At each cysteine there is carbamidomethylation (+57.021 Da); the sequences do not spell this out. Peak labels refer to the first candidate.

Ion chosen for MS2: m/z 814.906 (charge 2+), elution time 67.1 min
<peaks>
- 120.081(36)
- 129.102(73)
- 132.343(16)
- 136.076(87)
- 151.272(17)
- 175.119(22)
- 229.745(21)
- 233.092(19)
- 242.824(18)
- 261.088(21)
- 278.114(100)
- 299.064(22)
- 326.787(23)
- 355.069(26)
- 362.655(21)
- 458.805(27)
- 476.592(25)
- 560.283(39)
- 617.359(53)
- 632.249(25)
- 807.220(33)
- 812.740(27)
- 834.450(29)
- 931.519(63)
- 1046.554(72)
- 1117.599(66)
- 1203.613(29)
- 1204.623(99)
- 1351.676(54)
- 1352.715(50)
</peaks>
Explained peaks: 175.119 is y1+; 617.359 is y5+; 931.519 is y8+; 1046.554 is y9+; 1117.599 is y10+; 1204.623 is y11+; 1351.676 is y12+; 278.114 is b2+; 261.088 is b2-NH3+; 120.081 is immonium F; 136.076 is immonium Y
Suggested sequence: YNFSADTNVELSLR, fairly confident, 90%
Modifications: none
Share of listed intensity explained: 56%
Bond coverage: 7 of 13

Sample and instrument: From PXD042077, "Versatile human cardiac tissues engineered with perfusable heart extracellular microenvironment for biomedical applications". The sample was sourced from Sus scrofa domesticus. Proteins were cut into peptides with trypsin. Precursors were fragmented using HCD; instrument: Q Exactive HF.